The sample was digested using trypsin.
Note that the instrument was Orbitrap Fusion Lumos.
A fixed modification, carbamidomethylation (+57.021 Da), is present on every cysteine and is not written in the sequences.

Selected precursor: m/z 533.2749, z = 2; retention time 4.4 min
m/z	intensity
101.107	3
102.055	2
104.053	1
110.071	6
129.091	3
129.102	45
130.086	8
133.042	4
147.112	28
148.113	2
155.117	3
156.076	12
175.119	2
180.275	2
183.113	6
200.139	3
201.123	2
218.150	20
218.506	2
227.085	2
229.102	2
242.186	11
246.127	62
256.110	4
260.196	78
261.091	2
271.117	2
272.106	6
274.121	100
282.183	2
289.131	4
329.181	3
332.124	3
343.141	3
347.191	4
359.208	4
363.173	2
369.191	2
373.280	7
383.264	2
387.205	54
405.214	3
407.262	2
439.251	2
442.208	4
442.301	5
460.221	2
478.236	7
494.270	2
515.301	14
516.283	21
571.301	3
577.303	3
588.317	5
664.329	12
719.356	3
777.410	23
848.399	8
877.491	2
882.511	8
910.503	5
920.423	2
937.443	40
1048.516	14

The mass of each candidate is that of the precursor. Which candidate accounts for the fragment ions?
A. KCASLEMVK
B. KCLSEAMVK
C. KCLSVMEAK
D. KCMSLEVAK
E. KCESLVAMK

The answer is C.

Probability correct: 0.99
Peak labels:
129.102 y1-H2O
937.443 y8
147.112 y1
777.410 y7
218.150 y2
664.329 y6
848.399 b7
130.086 y1-NH3
478.236 y4
272.106 b2-NH3
588.317 b5
289.131 b2
347.191 y3
133.042 imm C(cam)
329.181 y3-H2O
101.107 a1
719.356 b6
200.139 y2-H2O
577.303 y5
332.124 internal-MEA
460.221 b8++
271.117 b2-H2O
102.055 imm E
201.123 y2-NH3
920.423 y8-NH3
104.053 imm M